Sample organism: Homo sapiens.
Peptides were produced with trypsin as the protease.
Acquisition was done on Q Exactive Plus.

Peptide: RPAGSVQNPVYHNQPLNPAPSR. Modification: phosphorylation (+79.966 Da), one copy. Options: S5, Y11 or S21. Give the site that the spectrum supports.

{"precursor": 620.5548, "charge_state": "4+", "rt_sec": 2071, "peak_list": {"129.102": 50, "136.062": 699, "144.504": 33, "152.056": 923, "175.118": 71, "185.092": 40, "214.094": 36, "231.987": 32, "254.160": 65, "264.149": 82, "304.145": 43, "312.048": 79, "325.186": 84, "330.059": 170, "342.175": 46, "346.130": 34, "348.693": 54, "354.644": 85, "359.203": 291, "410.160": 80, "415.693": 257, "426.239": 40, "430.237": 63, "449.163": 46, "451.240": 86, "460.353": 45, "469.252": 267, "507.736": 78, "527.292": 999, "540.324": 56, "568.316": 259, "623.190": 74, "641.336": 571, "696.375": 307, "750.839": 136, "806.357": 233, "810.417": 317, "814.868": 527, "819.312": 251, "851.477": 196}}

A fit to b5 at 469.252, b7 at 696.375 and b8 at 810.417 is obtained with Y11 and not with S5. Putting the modification on Y11 matches y5 at 527.292, y6 at 641.336 and b14²⁺ at 814.868; putting it on S21 does not. The peptide is RPAGSVQNPVY(ph)HNQPLNPAPSR, with the modification on Y11.

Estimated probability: 0.99
Fragment matches: 175.118 is y1, 185.092 is int(PS), 254.160 is b2, 264.149 is y5²⁺, 325.186 is int(PLN), 342.175 is y3-NH3, 348.693 is b7²⁺, 359.203 is y3, 426.239 is y8²⁺, 430.237 is y4, 451.240 is b5-H2O, 469.252 is b5, 527.292 is y5, 540.324 is a6, 568.316 is b6, 641.336 is y6, 696.375 is b7, 750.839 is b13²⁺, 806.357 is b14-NH3²⁺, 810.417 is b8, 814.868 is b14²⁺, 819.312 is int(PVY(ph)HNQ), 851.477 is y8